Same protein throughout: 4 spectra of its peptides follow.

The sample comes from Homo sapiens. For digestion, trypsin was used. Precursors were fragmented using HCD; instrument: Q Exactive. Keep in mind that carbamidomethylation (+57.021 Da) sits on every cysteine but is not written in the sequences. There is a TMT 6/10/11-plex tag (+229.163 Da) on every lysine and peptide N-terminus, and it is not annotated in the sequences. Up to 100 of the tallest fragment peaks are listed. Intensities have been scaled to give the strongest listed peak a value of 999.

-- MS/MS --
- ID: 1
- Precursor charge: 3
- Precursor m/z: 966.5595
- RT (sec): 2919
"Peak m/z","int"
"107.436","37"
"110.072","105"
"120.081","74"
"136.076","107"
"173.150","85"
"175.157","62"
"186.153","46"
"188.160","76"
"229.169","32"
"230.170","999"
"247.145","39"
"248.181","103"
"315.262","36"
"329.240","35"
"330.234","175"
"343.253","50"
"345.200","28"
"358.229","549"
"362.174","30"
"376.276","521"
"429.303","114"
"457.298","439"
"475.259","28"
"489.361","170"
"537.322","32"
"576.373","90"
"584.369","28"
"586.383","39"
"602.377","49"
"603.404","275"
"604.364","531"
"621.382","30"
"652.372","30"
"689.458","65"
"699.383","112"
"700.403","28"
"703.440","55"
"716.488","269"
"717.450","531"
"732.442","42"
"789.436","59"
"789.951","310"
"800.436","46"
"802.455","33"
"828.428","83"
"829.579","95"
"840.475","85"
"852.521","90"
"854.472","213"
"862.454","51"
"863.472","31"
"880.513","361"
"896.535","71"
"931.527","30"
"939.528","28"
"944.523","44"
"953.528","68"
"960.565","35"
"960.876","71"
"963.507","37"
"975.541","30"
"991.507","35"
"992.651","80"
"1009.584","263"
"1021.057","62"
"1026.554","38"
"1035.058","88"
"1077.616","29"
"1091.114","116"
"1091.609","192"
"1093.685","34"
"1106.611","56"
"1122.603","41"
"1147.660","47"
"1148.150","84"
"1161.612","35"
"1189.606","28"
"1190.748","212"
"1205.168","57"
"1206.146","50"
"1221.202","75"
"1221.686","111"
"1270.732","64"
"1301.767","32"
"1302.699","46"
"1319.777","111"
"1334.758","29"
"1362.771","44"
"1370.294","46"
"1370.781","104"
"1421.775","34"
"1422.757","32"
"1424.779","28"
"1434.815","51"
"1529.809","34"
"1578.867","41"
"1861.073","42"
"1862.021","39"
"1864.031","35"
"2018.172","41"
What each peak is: 230.170 is whole tag, 358.229 is b1, 604.364 is b3, 717.450 is b4, 376.276 is y1, 457.298 is b2, 880.513 is b5, 789.951 is b9²⁺, 603.404 is y3, 716.488 is y4, 1009.584 is y13²⁺, 854.472 is b10²⁺, 1190.748 is y8, 1091.609 is b14²⁺, 330.234 is a1, 489.361 is y2, 1091.114 is y14²⁺, 429.303 is a2, 1319.777 is y9, 136.076 is Imm-Y, 829.579 is y5, 576.373 is a3, 852.521 is a5, 1035.058 is b13²⁺, 1148.150 is b15²⁺, 828.428 is int(PEKDE), 992.651 is y6, 1221.202 is y16²⁺, 120.081 is Imm-F, 960.876 is p-NH3³⁺, 896.535 is y11²⁺, 953.528 is b12²⁺, 689.458 is a4, 1270.732 is y17²⁺, 1205.168 is b16²⁺, 1106.611 is b7, 1434.815 is y10, 1147.660 is y15²⁺, 944.523 is b12-H2O²⁺, 732.442 is b8²⁺, 2018.172 is y13, 247.145 is int(VF), 586.383 is y3-NH3, 1026.554 is b13-NH3²⁺, 960.565 is p-H2O³⁺, 1093.685 is y7, 1301.767 is y9-H2O, 362.174 is int(PTY), 475.259 is int(PTYI)
Match: QVFLYPEKDEPTYILNIK
Confidence in the match: high, 99%

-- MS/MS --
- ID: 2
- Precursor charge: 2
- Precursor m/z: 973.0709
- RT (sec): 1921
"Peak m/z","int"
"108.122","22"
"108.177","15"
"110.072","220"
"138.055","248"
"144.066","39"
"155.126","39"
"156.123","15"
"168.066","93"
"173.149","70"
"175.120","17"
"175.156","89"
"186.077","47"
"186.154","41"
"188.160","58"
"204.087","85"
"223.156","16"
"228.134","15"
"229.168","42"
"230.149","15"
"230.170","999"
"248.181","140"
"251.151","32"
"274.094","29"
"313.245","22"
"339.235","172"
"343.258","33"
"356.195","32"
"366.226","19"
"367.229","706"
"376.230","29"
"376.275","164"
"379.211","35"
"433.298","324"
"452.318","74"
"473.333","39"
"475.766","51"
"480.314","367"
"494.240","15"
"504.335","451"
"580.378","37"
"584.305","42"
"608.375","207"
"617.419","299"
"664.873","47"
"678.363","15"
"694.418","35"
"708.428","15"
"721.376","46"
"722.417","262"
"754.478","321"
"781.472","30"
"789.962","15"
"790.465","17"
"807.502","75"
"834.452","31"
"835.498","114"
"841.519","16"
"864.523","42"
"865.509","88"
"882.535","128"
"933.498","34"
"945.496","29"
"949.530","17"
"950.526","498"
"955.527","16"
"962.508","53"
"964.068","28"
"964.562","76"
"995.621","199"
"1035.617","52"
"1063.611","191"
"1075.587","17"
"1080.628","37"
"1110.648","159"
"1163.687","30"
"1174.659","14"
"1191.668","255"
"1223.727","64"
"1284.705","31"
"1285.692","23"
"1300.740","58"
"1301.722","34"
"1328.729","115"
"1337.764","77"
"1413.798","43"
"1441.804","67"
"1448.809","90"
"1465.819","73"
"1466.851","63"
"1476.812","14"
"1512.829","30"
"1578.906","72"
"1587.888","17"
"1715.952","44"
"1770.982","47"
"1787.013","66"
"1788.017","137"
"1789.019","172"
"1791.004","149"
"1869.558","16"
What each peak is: 230.170 is whole tag, 367.229 is b1, 950.526 is b6, 504.335 is y3, 480.314 is b2, 433.298 is y2, 754.478 is y5, 617.419 is y4, 722.417 is b4, 1191.668 is b8, 110.072 is Imm-H, 608.375 is b3, 995.621 is y7, 1063.611 is b7, 339.235 is a1, 376.275 is y1, 1110.648 is y8, 882.535 is y6, 1328.729 is b9, 835.498 is b5, 1448.809 is y11-NH3, 865.509 is y6-NH3, 1337.764 is y10, 964.562 is p-NH3²⁺, 807.502 is a5, 452.318 is a2, 1578.906 is y12, 1441.804 is b10, 1223.727 is y9, 1300.740 is a9, 1035.617 is a7, 475.766 is b6²⁺, 664.873 is b9²⁺, 580.378 is a3, 694.418 is a4, 379.211 is int(IQH), 933.498 is b6-NH3, 251.151 is int(HL), 356.195 is int(IQN), 964.068 is p-H2O²⁺, 790.465 is y12²⁺ 13C, 223.156 is int(HL-CO), 789.962 is y12²⁺, 228.134 is int(NI)
Match: HIQNIDIQHLAGK
Confidence in the match: high, 99%

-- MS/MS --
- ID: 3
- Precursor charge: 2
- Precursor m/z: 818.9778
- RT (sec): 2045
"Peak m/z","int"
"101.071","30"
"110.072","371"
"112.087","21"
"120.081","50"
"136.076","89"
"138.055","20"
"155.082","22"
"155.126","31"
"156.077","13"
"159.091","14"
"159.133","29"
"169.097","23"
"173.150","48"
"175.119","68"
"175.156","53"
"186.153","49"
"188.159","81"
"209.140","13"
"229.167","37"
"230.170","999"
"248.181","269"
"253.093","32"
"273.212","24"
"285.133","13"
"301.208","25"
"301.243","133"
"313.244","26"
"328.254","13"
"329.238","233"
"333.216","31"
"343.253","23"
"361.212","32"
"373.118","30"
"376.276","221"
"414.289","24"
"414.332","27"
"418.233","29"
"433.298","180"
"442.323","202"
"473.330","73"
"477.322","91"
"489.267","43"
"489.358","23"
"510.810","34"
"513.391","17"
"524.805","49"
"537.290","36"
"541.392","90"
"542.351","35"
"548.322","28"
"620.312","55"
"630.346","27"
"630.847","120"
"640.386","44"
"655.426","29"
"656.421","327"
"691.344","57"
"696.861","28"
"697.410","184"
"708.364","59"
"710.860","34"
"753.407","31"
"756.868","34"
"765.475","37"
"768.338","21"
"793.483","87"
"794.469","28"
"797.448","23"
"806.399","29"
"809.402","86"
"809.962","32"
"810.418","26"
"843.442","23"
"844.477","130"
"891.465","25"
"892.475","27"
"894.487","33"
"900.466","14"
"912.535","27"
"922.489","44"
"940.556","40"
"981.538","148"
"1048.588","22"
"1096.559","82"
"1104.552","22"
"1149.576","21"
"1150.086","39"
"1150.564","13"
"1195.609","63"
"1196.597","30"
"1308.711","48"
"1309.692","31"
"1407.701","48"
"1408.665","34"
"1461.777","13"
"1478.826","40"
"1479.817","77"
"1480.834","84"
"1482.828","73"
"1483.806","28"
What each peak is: 230.170 is whole tag, 110.072 is Imm-H, 656.421 is b4, 329.238 is b1, 376.276 is y1, 442.323 is b2, 697.410 is y4, 981.538 is y6, 301.243 is a1, 844.477 is y5, 477.322 is y2, 541.392 is b3, 136.076 is Imm-Y, 793.483 is b5, 1096.559 is y7, 120.081 is Imm-F, 1308.711 is y9, 640.386 is y3, 940.556 is b6, 809.962 is p-H2O²⁺, 414.332 is a2, 513.391 is a3
Match: VLVDHFGYTK
Confidence in the match: high, 99%

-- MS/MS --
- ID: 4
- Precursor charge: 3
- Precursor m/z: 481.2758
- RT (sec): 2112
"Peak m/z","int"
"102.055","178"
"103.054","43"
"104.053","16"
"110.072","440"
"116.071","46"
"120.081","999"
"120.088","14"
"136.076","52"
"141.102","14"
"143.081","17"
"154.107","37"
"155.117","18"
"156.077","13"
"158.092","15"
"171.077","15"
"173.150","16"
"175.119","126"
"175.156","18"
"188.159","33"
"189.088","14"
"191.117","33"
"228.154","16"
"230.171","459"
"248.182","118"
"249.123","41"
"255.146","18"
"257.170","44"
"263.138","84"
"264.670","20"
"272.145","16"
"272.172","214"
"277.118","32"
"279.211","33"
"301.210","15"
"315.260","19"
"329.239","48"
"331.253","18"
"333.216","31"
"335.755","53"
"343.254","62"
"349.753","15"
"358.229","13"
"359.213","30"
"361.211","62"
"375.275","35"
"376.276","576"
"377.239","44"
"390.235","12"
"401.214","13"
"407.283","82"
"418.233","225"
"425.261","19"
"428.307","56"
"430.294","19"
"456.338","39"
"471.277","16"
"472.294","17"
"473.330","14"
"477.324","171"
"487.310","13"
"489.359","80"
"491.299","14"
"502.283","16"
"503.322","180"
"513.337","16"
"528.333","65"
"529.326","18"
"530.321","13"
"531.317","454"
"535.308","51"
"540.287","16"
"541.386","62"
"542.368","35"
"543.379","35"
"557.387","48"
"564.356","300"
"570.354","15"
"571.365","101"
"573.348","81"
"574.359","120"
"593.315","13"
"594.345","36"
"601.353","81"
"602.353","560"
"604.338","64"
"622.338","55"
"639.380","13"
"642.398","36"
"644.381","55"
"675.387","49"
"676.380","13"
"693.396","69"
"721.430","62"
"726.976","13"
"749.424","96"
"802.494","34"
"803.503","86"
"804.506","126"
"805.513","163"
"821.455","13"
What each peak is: 120.081 is Imm-F, 376.276 is y1, 602.353 is b4, 230.171 is whole tag, 531.317 is b3, 564.356 is y3, 418.233 is b2, 503.322 is a3, 102.055 is Imm-E, 477.324 is y2, 574.359 is a4, 749.424 is b5, 693.396 is y4, 721.430 is a5, 361.211 is b1, 675.387 is y4-H2O, 249.123 is int(FE-CO), 277.118 is int(FE), 333.216 is a1, 104.053 is Imm-M, 171.077 is int(ST-H2O), 189.088 is int(ST), 390.235 is a2
Match: MGLAFESTK
Confidence in the match: high, 99%

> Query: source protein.
Apolipoprotein B-100 (APOB, P04114).